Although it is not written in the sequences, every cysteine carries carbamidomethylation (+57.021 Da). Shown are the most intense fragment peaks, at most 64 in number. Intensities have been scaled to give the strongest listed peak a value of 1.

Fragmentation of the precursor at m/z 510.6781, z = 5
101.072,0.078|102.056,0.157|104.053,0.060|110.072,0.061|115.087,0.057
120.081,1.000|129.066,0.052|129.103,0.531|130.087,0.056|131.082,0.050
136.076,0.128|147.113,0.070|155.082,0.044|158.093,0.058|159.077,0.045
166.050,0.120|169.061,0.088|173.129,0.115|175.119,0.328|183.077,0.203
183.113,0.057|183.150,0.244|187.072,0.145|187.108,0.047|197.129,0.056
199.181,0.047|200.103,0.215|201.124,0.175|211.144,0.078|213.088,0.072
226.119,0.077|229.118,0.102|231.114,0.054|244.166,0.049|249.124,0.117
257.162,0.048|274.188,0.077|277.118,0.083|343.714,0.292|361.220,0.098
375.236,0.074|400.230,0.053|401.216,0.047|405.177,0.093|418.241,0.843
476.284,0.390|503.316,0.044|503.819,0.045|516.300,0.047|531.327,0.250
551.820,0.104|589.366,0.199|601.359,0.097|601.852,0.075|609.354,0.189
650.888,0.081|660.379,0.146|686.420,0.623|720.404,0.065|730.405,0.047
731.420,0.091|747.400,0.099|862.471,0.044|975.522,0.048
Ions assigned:
101.072 immonium Q
102.056 immonium E
120.081 immonium F
158.093 y1-NH3
175.119 y1
183.077 b2-NH3
200.103 b2
257.162 y2-NH3
274.188 y2
361.220 y3
400.230 y4-H2O
401.216 y4-NH3
405.177 int. QFE
418.241 y4
531.327 y5
747.400 y7
975.522 y9
Best hit: AQFEQLKDGKTTVKDLSELGSVR (good, 90%)
PTMs: none
Calculated mass: 2548.3497 Da
Precursor error: +1.7 ppm
Bonds covered: 8 of 22
From protein: Plectin (PLEC, Q15149)
Protein's organism: Homo sapiens
Observed mass: 2548.354 Da
Order not fixed by the main ion series: A1-Q2, F3-K14, D15-L16, S17-E18

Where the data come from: Sampled organism(s): Homo sapiens. Sample details: material: peripheral blood mononuclear cells; treatment: untreated control; extract: nuclear proteins; method: Q Exactive LC-MS/MS. Proteins were cut into peptides with trypsin. Fragmented using HCD.